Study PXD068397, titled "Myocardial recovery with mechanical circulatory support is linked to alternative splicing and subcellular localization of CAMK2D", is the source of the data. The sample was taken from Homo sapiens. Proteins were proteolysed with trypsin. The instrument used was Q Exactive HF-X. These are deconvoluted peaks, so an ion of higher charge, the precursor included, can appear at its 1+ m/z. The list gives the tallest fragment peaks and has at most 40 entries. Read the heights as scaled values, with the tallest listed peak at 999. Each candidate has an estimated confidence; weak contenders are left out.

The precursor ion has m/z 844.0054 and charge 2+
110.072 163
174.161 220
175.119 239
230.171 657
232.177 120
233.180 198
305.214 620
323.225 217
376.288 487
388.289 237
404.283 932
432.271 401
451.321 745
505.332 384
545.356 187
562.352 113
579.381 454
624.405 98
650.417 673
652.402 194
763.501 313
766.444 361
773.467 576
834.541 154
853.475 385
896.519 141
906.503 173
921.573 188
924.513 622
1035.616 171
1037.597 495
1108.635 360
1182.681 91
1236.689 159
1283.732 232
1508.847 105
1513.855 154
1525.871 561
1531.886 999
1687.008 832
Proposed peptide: (tmtpro)-VTFNSALAQK(tmtpro)
Conf.: 99%
Mods: a TMTpro tag on the N-terminus and a TMTpro tag on K10
Molecular formula: C64[13C]14H129N15[15N]4O21
Monoisotopic mass: 1685.9962 Da
Error: +0.1 ppm
Explained intensity: 65%
Cleavages seen: 9 of 9
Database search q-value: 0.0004
Protein match: Integral membrane protein 2B (ITM2B, Q9Y287)
Residues: 4-13
Taxon: Homo sapiens
Neutral mass: 1685.996 Da
Annotated peaks:
- 305.214: intact tag
- 376.288: a1
- 404.283: b1
- 451.321: y1
- 505.332: b2
- 562.352: y2-NH3
- 579.381: y2
- 624.405: a3
- 650.417: y3
- 652.402: b3
- 763.501: y4
- 766.444: b4
- 834.541: y5
- 853.475: b5
- 896.519: a6
- 906.503: b6-H2O
- 921.573: y6
- 924.513: b6
- 1035.616: y7
- 1037.597: b7
- 1108.635: b8
- 1182.681: y8
- 1236.689: b9
- 1283.732: y9
- 1687.008: parent